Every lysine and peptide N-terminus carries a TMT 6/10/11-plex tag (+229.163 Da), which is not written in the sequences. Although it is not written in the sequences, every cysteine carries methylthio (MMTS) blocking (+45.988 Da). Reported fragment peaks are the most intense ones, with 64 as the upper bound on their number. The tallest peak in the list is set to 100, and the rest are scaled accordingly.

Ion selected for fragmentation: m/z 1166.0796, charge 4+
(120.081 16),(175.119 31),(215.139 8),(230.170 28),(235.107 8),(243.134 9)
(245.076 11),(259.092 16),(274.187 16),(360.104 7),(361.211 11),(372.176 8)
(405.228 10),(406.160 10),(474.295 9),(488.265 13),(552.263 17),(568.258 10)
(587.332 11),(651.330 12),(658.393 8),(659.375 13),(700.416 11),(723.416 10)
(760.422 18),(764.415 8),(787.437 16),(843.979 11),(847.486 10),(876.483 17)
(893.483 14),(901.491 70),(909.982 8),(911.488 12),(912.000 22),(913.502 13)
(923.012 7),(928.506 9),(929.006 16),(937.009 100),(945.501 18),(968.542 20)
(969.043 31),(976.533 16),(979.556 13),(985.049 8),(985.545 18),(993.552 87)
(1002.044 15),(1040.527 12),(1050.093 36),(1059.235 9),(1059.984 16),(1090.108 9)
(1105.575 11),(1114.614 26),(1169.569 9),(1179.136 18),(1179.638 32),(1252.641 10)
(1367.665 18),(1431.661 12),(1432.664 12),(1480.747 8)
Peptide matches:
1. MLGQTPTKEELDAIIEEVDEDGSGTIDFEEFLVM(ox)MVR [85%]
2. MLGQTPTKEELDAIIEEVDEDGSGTIDFEEFLVMM(ox)VR [15%]
The peaks do not settle the modification site.
Modifications: oxidation on M34; Calculated mass: 4660.2892 Da; Explained intensity: 74%; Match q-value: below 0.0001; Protein: Troponin C, skeletal muscle (Tnnc2, P20801); Location: 46-82; Organism: Mus musculus; Measured neutral mass: 4660.289 Da
Fragment ions, assuming the first:
y1 +R	175.119
y2 +V	274.187
y3 +M	405.228
y4 +M(ox)	552.263
y5 +V	651.330
y6 +L	764.415
y7 +F	911.488
y8 +E	1040.527
y9 +E	1169.569
y11 +DF	1431.661
b1 +M	361.211
b2 +L	474.295
b4 +GQ	659.375
b5 +T	760.422
b8 2+ +PTK	658.393
b10 2+ +EE	787.437
b11 2+ +L	843.979
b12 2+ +D	901.491
b13 2+ +A	937.009
b14 2+ +I	993.552
b15 2+ +I	1050.093
b16 2+ +E	1114.614
b17 2+ +E	1179.136
y4-CH4SO	488.265
y5-CH4SO	587.332
y6-CH4SO	700.416
y7-CH4SO	847.486
y8-CH4SO	976.533
y9-CH4SO	1105.575
y10-CH4SO	1252.641
y11-CH4SO	1367.665
y12-CH4SO	1480.747
int TI	215.139
int EL	243.134
int DE	245.076
int EE	259.092
int DED	360.104
int EEL	372.176
int FEE	406.160
Imm-F	120.081
intact tag	230.170
b17 2+ isotope	1179.638
y11 isotope	1432.664

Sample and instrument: This one is from Mus musculus. Sample conditions: strain: C57BL/6J; material: quadriceps muscle; extract: TiO2 phosphopeptide enrichment (acetyl-lysine flow-through); sex: male; mixed groups: young, aged, aged + Corylin, pooled reference. Proteolytic enzyme: trypsin. Spectrometer: Orbitrap Fusion Lumos.